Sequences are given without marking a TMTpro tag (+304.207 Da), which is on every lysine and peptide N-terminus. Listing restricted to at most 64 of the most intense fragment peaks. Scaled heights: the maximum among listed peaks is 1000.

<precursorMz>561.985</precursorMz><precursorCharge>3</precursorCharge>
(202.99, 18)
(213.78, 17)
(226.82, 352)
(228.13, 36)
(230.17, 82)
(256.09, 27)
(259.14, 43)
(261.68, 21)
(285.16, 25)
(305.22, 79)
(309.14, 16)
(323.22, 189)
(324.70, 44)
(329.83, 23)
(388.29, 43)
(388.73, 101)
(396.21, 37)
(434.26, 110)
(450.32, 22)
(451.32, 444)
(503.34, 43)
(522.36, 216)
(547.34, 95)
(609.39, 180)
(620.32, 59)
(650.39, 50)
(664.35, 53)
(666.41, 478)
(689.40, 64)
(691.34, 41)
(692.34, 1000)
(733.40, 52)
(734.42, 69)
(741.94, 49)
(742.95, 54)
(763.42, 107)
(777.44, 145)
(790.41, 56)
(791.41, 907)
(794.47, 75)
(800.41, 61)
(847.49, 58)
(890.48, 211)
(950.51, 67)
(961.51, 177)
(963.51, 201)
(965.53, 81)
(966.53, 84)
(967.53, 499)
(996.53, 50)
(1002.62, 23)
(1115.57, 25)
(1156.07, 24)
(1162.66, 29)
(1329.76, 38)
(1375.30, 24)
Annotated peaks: 451.32 y1, 522.36 y2, 261.68 y2(2+), 609.39 y3, 666.41 y4, 794.47 y5, 434.26 b1, 692.34 b3, 791.41 b4, 890.48 b5, 324.70 y4-H2O(2+), 777.44 y5-NH3, 388.73 y5-H2O(2+), 664.35 a3, 763.42 a4, 228.13 int(VQ), 285.16 int(VQG), 305.22 cleaved tag
Call: EEEVVQGSAK - 0.99
Cleavages seen: 8 of 9; Protein match: Uncharacterized protein (Bd2683, Q6MJT5); Measured neutral mass: 1682.933 Da; Order not shown by the fragments: none

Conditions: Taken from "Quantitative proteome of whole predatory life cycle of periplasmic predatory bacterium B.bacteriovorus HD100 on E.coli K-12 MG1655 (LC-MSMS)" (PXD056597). The material is from Bdellovibrio bacteriovorus HD100. The sample: strain: HD100 and K-12 MG1655; material: cell pellet; genotype: wild type; medium: Ca/HEPES buffer. Protease for the digest: trypsin. Instrument = Orbitrap Fusion Lumos.